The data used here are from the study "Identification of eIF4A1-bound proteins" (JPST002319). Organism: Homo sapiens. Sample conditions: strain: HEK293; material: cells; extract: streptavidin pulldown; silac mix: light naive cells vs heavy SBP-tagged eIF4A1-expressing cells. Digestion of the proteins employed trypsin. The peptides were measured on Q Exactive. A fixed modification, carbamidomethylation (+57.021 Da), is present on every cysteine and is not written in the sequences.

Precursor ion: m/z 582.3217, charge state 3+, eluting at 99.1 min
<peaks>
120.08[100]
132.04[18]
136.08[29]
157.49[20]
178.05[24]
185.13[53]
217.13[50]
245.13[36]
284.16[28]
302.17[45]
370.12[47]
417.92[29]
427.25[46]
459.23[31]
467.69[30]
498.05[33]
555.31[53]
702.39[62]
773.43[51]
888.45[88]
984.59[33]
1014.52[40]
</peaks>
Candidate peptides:
* LTSLVPFVDAFQLER[Label:13C(6)15N(4)], probability 99%
Molecular formula: C75[13C]6H127N15[15N]4O23 | Mass error: -0.1 ppm | Protein: Eukaryotic translation initiation factor 3 subunit A (EIF3A, Q14152) | Residues: 455-469 | Organism: Homo sapiens | Residues whose order the peaks leave open: L1-S3, L4-V8, L13-E14
Matched peaks: [(185.13, "y1+"), (427.25, "y3+"), (555.31, "y4+"), (702.39, "y5+"), (773.43, "y6+"), (888.45, "y7+"), (302.17, "b3+"), (284.16, "b3-H2O+"), (217.13, "int. PF-CO"), (245.13, "int. PF"), (459.23, "int. PFVD"), (120.08, "immonium F")]